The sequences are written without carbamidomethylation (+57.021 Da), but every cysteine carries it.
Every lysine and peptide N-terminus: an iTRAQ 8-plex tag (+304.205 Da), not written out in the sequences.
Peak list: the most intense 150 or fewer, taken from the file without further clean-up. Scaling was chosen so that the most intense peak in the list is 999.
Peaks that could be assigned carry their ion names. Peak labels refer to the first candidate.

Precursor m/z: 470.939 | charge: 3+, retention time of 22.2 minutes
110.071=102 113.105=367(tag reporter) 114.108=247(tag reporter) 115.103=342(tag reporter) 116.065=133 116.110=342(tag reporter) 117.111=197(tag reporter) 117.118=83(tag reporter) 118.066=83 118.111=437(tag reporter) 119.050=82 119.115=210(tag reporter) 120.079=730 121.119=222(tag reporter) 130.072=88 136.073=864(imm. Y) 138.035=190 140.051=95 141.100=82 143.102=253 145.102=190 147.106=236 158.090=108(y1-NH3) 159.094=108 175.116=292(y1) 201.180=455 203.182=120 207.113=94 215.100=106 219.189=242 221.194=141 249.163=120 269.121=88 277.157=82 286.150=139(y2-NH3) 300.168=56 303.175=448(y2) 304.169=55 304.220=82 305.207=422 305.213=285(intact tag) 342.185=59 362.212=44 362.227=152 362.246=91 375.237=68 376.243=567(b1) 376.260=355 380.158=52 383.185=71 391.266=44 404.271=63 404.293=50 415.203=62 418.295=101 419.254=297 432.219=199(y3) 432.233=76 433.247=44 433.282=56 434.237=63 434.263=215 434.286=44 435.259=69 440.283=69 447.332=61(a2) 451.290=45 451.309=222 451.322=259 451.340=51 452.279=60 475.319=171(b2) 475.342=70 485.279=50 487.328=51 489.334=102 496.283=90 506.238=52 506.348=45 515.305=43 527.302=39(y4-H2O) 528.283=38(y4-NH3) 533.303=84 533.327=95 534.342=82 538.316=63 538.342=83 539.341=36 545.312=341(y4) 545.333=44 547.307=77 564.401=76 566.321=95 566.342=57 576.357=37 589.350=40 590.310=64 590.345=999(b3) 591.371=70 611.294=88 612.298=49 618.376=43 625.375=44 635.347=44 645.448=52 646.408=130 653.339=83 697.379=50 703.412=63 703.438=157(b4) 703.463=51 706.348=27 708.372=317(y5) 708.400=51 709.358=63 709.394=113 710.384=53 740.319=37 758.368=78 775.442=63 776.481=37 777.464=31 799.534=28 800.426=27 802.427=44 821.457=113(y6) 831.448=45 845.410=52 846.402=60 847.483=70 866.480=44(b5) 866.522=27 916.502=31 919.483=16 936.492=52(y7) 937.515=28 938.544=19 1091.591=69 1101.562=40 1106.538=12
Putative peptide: AVDLYLEQR [confident]
Formula: C56[13C]7H103N16[15N]O19
Calculated mass: 1409.7821 Da
Matched intensity: 42%
Bond coverage: 8 of 8
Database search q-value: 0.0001
Order taken from the database: none

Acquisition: Biological source: Arachis hypogaea. Cleavage enzyme: trypsin. The measurements were made on TripleTOF 5600.